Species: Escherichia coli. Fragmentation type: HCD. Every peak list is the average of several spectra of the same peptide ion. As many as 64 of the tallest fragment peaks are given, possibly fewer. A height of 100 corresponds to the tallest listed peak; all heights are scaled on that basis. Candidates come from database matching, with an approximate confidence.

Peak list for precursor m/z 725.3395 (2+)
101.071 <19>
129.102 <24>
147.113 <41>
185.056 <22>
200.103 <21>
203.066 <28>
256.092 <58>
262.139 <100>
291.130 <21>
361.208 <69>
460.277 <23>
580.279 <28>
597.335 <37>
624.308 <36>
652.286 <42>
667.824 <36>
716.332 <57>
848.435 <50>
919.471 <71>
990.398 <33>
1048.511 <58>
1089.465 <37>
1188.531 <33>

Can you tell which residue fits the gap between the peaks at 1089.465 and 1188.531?
The difference is 99.066, which corresponds to valine (V), residue mass 99.068.

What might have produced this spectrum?
DSAQEAGH[Carbamidomethyl]HVVDK
Chance of being right: 0.90
Next best: DSAQEAGHH[Carbamidomethyl]VVDK [0.10]

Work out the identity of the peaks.
147.113 is y1; 262.139 is y2; 361.208 is y3; 460.277 is y4; 597.335 is y5; 848.435 is y7; 919.471 is y8; 1048.511 is y9; 624.308 is y11(2+); 667.824 is y12(2+); 203.066 is b2; 990.398 is b9; 1089.465 is b10; 1188.531 is b11; 652.286 is b12(2+); 129.102 is y1-H2O; 580.279 is y10-NH3(2+); 185.056 is b2-H2O; 256.092 is b3-H2O; 716.332 is p-H2O(2+); 200.103 is int AQ; 101.071 is imm. Q

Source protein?
Molybdenum cofactor biosynthesis protein B (moaB, P0AEZ9), residues 35 to 47.

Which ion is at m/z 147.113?
Ion y1 is the peak at m/z 147.113: the last residue (K), charge 1+.